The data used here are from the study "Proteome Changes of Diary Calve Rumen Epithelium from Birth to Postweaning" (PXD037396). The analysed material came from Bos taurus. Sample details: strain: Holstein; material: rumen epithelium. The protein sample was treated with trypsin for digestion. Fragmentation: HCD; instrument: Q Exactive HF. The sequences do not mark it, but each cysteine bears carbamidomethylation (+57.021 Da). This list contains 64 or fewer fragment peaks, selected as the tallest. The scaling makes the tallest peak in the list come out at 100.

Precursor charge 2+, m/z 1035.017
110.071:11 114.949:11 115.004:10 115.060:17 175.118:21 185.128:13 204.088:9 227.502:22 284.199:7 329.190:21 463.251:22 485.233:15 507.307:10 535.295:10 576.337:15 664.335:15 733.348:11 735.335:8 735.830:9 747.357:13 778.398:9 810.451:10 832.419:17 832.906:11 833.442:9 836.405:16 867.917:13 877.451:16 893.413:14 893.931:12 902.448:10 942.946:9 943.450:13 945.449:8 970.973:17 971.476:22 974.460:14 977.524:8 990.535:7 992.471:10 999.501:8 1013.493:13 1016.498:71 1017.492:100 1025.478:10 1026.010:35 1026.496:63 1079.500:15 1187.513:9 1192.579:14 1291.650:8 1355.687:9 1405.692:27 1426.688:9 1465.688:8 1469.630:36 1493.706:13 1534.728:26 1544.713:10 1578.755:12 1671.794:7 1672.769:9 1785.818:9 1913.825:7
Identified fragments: -
Suggested sequence: unassigned
Neutral mass: 2068.019 Da